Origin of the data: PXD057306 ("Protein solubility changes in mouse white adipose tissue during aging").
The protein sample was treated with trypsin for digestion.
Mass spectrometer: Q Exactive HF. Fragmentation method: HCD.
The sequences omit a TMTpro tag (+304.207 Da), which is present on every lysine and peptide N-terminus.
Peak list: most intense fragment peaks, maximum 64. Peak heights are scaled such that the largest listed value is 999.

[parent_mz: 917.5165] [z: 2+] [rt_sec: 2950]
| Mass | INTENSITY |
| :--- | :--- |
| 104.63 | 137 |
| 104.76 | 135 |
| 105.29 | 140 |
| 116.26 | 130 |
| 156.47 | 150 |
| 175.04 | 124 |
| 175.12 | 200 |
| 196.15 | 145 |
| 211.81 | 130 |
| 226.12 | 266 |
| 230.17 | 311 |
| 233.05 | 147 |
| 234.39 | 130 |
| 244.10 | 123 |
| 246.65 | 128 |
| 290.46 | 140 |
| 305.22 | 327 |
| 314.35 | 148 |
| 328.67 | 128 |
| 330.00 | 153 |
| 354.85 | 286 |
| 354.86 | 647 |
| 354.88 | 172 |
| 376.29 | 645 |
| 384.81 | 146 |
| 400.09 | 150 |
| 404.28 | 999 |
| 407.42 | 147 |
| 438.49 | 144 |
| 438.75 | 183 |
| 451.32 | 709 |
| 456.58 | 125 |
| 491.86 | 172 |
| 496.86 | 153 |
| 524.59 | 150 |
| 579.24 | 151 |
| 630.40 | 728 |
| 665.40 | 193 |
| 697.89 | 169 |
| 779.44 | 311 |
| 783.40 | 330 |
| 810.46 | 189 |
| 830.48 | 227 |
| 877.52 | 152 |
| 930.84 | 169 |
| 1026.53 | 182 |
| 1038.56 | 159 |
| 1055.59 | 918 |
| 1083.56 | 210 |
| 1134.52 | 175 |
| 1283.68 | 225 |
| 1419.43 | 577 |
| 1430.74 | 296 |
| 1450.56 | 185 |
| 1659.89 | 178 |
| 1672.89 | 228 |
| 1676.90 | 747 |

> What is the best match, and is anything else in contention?
VFNNPQAESVGIVR, probability 99%

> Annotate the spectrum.
b1 404.28
y10 1055.59
y6 630.40
a1 376.29
tag ion 305.22
b4 779.44
y13 1430.74
y8 830.48
y12 1283.68
y1 175.12
b3 665.40
y10-NH3 1038.56

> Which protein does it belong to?
Mixed lineage kinase domain-like protein (Mlkl, Q9D2Y4), residues 220 to 233.

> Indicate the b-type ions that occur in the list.
b1, b3 and b4.

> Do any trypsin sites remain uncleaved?
It has none.

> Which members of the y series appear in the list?
y1, y6, y8, y10, y12 and y13.